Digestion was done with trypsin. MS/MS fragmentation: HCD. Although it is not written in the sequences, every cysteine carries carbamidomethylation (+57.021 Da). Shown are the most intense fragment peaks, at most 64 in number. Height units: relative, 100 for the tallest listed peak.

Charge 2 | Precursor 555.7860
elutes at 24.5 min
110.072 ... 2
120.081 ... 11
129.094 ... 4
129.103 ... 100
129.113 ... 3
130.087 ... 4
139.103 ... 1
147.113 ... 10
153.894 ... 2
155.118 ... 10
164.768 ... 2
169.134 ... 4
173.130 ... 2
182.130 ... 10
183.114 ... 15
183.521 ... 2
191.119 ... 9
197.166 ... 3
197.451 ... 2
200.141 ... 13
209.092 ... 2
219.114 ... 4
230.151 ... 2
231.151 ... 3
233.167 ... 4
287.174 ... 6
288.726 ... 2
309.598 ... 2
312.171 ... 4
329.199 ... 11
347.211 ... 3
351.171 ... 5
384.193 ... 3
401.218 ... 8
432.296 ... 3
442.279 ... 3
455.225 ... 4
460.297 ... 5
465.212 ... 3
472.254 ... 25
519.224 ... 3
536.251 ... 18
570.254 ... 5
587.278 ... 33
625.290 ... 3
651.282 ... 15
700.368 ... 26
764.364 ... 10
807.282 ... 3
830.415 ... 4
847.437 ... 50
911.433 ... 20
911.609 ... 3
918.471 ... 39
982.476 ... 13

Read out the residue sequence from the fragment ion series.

Precursor m/z 555.7860 at 2+ works out to 1109.557 Da neutral mass.

y ions: C-terminus first, starting mass water plus a proton (19.018):
y1 147.113: +128.095 = K
y3 351.171: +204.058 = a gap that fits G + M(+15.99) (order open)
y4 465.212: +114.041 = N
y5 536.251: +71.039 = A
y6 651.282: +115.031 = D
y7 764.364: +113.082 = L/I
y8 911.433: +147.069 = F
y9 982.476: +71.043 = A
What remains between the final y ion and the whole peptide (MH+)? 128.09 = K

b ions: N-terminus first, starting mass one proton (1.007):
b2 200.141: +199.134 = a gap that fits A + K (order open)
b3 347.211: +147.070 = F
b4 460.297: +113.086 = L/I

Putting the steps together: KAFLDAN{204.058}K. This is not a full sequence. Leu and Ile weigh the same, so both are written L.

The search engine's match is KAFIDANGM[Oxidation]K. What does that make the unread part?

GM[Oxidation] weighs 204.057, for the gap of 204.058.
Its calculated mass is 1109.554 Da, and the precursor gives 1109.557.

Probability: 0.99
Fragment ions:
- 129.103: y1-H2O
- 847.437: y8-CH4SO
- 918.471: y9-CH4SO
- 587.278: y6-CH4SO
- 700.368: y7-CH4SO
- 472.254: y5-CH4SO
- 911.433: y8
- 536.251: y5
- 651.282: y6
- 183.114: b2-NH3
- 982.476: y9
- 200.141: b2
- 329.199: b3-H2O
- 120.081: imm(F)
- 764.364: y7
- 147.113: y1
- 182.130: b2-H2O
- 401.218: y4-CH4SO
- 287.174: y3-CH4SO
- 351.171: y3
- 460.297: b4
- 130.087: y1-NH3
- 347.211: b3
- 432.296: a4
- 465.212: y4
- 442.279: b4-H2O
- 519.224: y5-NH3
- 230.151: y2-CH4SO